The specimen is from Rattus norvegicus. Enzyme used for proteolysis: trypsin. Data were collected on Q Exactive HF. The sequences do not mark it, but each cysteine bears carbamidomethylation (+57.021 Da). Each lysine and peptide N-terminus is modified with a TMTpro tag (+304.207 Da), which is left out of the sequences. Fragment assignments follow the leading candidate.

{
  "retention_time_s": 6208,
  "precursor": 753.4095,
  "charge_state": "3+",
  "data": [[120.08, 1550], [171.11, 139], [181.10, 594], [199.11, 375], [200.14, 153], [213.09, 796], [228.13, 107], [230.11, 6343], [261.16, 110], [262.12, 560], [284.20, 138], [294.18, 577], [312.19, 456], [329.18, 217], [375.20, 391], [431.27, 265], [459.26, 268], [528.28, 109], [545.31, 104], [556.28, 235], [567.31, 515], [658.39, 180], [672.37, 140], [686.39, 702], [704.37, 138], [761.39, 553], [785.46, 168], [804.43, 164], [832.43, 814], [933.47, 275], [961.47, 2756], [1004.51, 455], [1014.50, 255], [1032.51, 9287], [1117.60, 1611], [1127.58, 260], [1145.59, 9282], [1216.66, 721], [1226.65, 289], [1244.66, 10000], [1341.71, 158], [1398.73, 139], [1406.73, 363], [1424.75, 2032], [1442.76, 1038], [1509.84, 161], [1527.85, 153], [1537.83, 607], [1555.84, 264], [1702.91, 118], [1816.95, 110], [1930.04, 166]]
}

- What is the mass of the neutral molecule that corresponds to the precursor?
  Take the m/z, subtract 1.00728, multiply what remains by 3, and you get 2257.207 Da.

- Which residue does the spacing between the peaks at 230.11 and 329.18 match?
  Observed 99.07, residue mass 99.07, matched to valine (V).

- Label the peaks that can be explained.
  230.11 (y2 +PN), 329.18 (y3 +V), 567.31 (b2 +FD), 704.37 (b3 +H), 761.39 (b4 +G), 832.43 (b5 +A), 961.47 (b6 +E), 1032.51 (b7 +A), 1145.59 (b8 +I), 1244.66 (b9 +V), 1341.71 (b10 +P), 1442.76 (b11 +T), 1555.84 (b12 +L), 1702.91 (b13 +F), 1816.95 (b14 +N), 1930.04 (b15 +L), 213.09 (y2-NH3), 1014.50 (b7-H2O), 1127.58 (b8-H2O), 1226.65 (b9-H2O), 1424.75 (b11-H2O), 1537.83 (b12-H2O), 804.43 (a5), 933.47 (a6), 1004.51 (a7), 1117.60 (a8), 1216.66 (a9), 1527.85 (a12), 171.11 (int(PT-CO)), 181.10 (int(PT-H2O)), 199.11 (int(PT)), 200.14 (int(NL-CO)), 228.13 (int(NL)), 261.16 (int(LF)), 262.12 (int(FN)), 284.20 (int(AIV)), 294.18 (int(PTL-H2O)), 312.19 (int(PTL)), 375.20 (int(LFN)), 459.26 (int(PTLF)), 686.39 (int(PTLFNL)), 120.08 (Imm-F)

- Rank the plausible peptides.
  FDHGAEAIVPTLFNLVPN, probability 99%

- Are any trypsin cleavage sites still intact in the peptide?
  No missed sites.

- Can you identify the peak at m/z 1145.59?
  m/z 1145.59 is identified as b8, representing the first 8 residues (FDHGAEAI), charge 1+.